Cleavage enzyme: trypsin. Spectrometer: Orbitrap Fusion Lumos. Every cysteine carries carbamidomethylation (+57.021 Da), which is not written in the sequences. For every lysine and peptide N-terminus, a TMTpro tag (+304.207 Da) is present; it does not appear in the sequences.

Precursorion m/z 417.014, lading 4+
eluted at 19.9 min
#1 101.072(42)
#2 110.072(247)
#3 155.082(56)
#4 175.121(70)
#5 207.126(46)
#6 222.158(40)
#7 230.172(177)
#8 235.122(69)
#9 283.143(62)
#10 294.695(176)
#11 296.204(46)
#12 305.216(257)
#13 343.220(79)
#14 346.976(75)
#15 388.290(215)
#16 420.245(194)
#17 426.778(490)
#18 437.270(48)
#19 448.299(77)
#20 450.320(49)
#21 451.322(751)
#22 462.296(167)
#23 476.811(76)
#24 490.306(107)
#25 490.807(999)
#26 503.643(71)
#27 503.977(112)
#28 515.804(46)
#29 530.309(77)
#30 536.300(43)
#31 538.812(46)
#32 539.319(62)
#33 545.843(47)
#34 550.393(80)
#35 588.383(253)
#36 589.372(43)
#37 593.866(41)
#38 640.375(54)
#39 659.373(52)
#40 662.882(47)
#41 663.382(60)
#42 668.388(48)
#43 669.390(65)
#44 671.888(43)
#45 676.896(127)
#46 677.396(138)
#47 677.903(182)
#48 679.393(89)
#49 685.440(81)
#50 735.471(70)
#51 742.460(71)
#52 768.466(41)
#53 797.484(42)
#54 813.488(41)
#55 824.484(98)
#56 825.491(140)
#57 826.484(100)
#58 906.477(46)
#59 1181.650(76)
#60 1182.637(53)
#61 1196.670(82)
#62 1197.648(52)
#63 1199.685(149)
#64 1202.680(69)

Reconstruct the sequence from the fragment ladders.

The neutral mass is 1664.027 Da for the 4+ precursor at m/z 417.014.

y series, C-terminal residue first, counted from water plus a proton (19.018):
y1 451.322: +432.304 = K(+304.21)
y2 588.383: +137.061 = H
y3 685.440: +97.057 = P
y4 742.460: +57.020 = G
y5 813.488: +71.028 = A
The gap from the last y ion to the whole peptide (MH+) is 851.55, which corresponds to a gap that fits D + K(+304.21), after taking off the terminal +304.21 (order open)

These singly charged ions give only part of the sequence: [gap 851.55]AGPHK.

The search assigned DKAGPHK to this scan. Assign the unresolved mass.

851.55 Da is (+304.21)-DK(+304.21), whose residues add up to 851.536.
Whole peptide: calculated 1664.019 Da, measured 1664.027.

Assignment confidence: 99%
Identified fragments: 451.32 -> y1, 588.38 -> y2, 294.70 -> y2(2+), 685.44 -> y3, 343.22 -> y3(2+), 742.46 -> y4, 813.49 -> y5, 420.25 -> b1, 426.78 -> b2(2+), 462.30 -> b3(2+), 490.81 -> b4(2+), 155.08 -> internal-GP, 207.13 -> internal-PH-CO, 235.12 -> internal-PH, 110.07 -> imm H, 305.22 -> whole tag